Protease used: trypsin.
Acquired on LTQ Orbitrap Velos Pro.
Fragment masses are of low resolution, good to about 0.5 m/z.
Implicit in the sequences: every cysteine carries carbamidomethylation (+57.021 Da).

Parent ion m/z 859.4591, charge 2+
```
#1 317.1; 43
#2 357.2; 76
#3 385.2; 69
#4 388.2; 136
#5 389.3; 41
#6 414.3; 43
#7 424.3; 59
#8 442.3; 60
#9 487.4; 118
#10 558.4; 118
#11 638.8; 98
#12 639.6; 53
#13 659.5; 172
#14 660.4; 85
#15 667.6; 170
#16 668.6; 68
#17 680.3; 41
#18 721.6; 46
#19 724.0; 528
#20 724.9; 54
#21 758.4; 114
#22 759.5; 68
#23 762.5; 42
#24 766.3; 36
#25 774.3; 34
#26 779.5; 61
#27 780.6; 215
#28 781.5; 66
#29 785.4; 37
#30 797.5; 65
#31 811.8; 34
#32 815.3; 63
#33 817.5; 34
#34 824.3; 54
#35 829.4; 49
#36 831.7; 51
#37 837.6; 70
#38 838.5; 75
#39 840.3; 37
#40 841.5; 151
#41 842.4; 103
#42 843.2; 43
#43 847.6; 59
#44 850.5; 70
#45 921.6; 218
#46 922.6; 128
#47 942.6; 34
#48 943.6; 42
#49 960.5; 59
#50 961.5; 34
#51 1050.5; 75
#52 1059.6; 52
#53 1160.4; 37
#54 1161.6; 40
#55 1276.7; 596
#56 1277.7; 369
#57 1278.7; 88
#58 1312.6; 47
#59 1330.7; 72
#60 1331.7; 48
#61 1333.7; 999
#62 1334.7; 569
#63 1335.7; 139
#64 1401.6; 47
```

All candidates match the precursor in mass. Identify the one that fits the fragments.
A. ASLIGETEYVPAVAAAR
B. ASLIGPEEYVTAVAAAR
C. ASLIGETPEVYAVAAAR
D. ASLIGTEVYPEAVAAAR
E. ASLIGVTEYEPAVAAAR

ASLIGPEEYVTAVAAAR, candidate B. Matched b and y ions per candidate: 16 for A, 24 for B, 17 for C, 16 for D and 16 for E.

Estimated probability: 0.99
Matched peaks: 317.1 = y3, 388.2 = y4, 487.4 = y5, 558.4 = y6, 659.5 = y7, 758.4 = y8, 921.6 = y9, 1050.5 = y10, 1276.7 = y12, 638.8 = y12^2+, 1333.7 = y13, 667.6 = y13^2+, 724.0 = y14^2+, 780.6 = y15^2+, 385.2 = b4, 442.3 = b5, 797.5 = b8, 960.5 = b9, 1059.6 = b10, 1330.7 = b13, 1401.6 = b14, 1161.6 = y11-18, 424.3 = b5-18, 779.5 = b8-18, 942.6 = b9-18, 357.2 = a4, 414.3 = a5, 850.5 = precursor-18^2+, 389.3 = y4 M+1, 660.4 = y7 M+1, 759.5 = y8 M+1, 922.6 = y9 M+1, 961.5 = b9 M+1, 1277.7 = y12 M+1, 1331.7 = b13 M+1, 1334.7 = y13 M+1